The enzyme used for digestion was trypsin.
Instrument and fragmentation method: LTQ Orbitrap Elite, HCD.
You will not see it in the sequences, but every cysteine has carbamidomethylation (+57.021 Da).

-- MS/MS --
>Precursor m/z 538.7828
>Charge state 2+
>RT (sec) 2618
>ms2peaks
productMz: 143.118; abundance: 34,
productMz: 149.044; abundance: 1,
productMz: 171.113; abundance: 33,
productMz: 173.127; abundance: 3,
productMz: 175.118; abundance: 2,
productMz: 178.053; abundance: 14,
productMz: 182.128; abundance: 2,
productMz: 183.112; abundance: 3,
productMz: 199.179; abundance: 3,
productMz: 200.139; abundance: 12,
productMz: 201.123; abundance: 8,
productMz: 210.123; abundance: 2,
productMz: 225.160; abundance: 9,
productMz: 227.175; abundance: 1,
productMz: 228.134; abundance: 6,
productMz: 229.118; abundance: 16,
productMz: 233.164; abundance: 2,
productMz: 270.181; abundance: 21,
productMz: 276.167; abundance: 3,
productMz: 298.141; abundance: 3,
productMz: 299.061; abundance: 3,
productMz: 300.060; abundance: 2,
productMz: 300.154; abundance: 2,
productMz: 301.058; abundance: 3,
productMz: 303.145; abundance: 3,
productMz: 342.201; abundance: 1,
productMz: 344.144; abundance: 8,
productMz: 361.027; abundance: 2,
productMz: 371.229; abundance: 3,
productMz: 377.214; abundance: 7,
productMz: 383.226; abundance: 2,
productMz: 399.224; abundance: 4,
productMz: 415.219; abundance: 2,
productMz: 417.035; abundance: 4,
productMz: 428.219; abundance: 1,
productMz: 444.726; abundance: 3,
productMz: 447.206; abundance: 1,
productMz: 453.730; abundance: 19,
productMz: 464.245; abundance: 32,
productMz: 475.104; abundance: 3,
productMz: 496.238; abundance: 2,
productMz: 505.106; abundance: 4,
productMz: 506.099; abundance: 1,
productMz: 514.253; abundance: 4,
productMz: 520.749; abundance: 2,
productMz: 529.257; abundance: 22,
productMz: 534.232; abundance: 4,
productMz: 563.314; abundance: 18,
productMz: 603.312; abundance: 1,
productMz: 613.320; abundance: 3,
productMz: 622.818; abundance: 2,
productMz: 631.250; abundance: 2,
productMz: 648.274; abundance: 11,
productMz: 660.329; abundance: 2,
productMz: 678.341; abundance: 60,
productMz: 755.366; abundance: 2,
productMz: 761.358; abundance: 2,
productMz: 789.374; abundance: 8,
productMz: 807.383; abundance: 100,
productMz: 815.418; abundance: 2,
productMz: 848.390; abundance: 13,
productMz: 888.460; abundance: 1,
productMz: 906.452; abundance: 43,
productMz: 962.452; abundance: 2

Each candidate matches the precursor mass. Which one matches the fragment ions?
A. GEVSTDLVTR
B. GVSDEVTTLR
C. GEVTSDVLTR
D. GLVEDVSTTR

GLVEDVSTTR, choice D. Totals of matched b and y ions: 2 for A, 2 for B, 2 for C and 14 for D.

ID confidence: almost certain, 99%
Interpreted peaks:
* 143.118 = a2
* 171.113 = b2
* 175.118 = y1
* 201.123 = int. VE-CO
* 229.118 = int. VE
* 270.181 = b3
* 276.167 = y2
* 342.201 = int. LVE
* 344.144 = int. VED
* 371.229 = a4
* 377.214 = y3
* 399.224 = b4
* 444.726 = y8-H2O^2+
* 453.730 = y8^2+
* 464.245 = y4
* 496.238 = b5-H2O
* 514.253 = b5
* 563.314 = y5
* 613.320 = b6
* 660.329 = y6-H2O
* 678.341 = y6
* 789.374 = y7-H2O
* 807.383 = y7
* 906.452 = y8